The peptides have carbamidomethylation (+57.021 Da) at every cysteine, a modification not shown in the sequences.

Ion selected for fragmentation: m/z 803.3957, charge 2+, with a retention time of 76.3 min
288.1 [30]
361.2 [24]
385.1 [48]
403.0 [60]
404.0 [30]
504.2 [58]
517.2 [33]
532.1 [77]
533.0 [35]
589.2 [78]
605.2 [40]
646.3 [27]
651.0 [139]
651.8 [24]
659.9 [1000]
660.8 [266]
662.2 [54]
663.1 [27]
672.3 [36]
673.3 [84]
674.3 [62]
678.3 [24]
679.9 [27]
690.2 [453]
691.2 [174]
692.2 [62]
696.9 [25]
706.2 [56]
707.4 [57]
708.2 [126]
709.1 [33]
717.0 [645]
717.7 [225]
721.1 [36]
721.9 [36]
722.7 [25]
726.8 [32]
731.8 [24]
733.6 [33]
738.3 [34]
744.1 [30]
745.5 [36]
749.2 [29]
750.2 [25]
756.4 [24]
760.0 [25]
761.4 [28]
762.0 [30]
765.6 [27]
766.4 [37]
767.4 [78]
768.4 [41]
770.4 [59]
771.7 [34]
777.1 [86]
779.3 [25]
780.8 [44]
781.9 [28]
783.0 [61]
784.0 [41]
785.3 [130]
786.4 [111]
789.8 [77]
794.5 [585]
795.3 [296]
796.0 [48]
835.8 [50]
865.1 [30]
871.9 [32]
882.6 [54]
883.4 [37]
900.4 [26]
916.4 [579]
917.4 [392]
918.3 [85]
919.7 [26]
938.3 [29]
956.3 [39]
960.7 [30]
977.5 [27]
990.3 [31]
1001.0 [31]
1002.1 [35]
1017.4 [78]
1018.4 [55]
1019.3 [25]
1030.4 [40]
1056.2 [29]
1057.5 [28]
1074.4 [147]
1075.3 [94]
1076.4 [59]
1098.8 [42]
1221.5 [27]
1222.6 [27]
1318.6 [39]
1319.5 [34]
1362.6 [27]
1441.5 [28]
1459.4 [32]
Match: [Acetyl]-MNPFGTPITDETLK
Estimated confidence: 0.99
Chemical formula: C71H112N16O24S | Calculated mass: 1604.7756 Da | Matched intensity: 60% | Precursor neutral mass: 1604.777 Da | Residues whose order the peaks leave open: P7-I8, D10-E11, T12-K14
Fragment assignments: 361.2 y3, 605.2 y5, 706.2 y6, 916.4 y8, 1017.4 y9, 1074.4 y10, 1221.5 y11, 1318.6 y12, 659.9 y12++, 717.0 y13++, 288.1 b2, 385.1 b3, 532.1 b4, 589.2 b5, 690.2 b6, 900.4 b8, 1057.5 y10-NH3, 651.0 y12-H2O++, 673.3 b6-NH3, 1441.5 b13-H2O, 504.2 a4, 662.2 a6, 708.2 y13-H2O++ or y13-NH3++, 794.5 prec-H2O++, 533.0 b4 13C, 691.2 b6 13C, 917.4 y8 13C, 1018.4 y9 13C, 1075.3 y10 13C, 1222.6 y11 13C, 1319.5 y12 13C

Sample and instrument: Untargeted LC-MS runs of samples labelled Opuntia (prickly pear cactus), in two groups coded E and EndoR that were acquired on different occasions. Proteins were cut into peptides with trypsin. Method used for fragmentation: CID. MS2 resolution: low (0.5 m/z tolerance).